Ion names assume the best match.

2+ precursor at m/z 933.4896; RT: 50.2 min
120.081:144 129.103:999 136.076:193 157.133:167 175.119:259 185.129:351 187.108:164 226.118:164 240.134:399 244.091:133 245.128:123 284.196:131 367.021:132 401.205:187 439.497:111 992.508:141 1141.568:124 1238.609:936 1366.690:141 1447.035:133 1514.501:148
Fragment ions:
120.081 → immonium F
136.076 → immonium Y
157.133 → a2
175.119 → y1
185.129 → b2
187.108 → int. VS
245.128 → int. PF
284.196 → b3
1141.568 → y9
1238.609 → y10
1366.690 → y11
Match: LAVSEKPFQQATEYVR
How sure: 0.90
Lower-ranked matches: none
Elemental formula: C84H132N22O26
Calculated mass: 1864.9683 Da
Error: -2.0 ppm
Intensity explained: 52%
Cleavages seen: 6 of 15
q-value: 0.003
Measured neutral mass: 1864.965 Da
Residues whose order the peaks leave open: L1-A2, S4-E5, F8-V15

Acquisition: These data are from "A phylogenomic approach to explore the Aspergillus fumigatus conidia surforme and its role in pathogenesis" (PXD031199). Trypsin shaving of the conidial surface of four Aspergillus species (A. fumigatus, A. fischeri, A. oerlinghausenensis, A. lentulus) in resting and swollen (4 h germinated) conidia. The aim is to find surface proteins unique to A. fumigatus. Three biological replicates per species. Proteins were digested with trypsin. The measurements were made on Q Exactive HF.